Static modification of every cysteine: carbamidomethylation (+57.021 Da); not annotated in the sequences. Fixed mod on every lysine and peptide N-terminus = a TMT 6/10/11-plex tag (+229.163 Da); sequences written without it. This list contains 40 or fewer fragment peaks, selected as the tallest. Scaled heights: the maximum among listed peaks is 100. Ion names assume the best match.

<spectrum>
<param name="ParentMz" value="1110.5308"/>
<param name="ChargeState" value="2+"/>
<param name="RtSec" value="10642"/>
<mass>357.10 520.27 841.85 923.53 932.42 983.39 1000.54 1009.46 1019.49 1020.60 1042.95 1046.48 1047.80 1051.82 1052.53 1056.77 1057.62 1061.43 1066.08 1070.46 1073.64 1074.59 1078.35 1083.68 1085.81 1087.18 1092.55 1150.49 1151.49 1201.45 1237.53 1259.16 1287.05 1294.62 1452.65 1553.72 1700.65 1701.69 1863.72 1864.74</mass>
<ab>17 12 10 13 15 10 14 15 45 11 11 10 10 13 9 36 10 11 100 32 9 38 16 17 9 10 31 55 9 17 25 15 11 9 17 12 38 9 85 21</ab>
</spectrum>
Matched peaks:
357.10	y4
520.27	y5
983.39	y10
1070.46	y11
1201.45	y12
1019.49	b7
1150.49	b8
1237.53	b9
1294.62	b10
1452.65	b12
1553.72	b13
1700.65	b14
1863.72	b15
1020.60	b7 iso1
1151.49	b8 iso1
1701.69	b14 iso1
1864.74	b15 iso1
Hits:
* DLYANNVMSGGTTM(ox)YPGIA (very likely, 90%)
Modified residues: oxidation on M14
Chemical formula: C93[13C]4H151N22[15N]O32S2
Calculated monoisotopic mass: 2219.0441 Da
Precursor error: +1.3 ppm
Intensity explained: 50%
Protein: Actin, alpha skeletal muscle (Acta1, P68134)
Observed mass: 2219.047 Da

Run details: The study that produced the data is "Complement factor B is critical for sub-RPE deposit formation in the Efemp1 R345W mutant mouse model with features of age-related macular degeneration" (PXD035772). The sample was prepared from Mus musculus. Protein cleavage by trypsin. Fragmentation: CID; instrument: Orbitrap Fusion Lumos. Expect fragment mass errors of up to 0.5 m/z.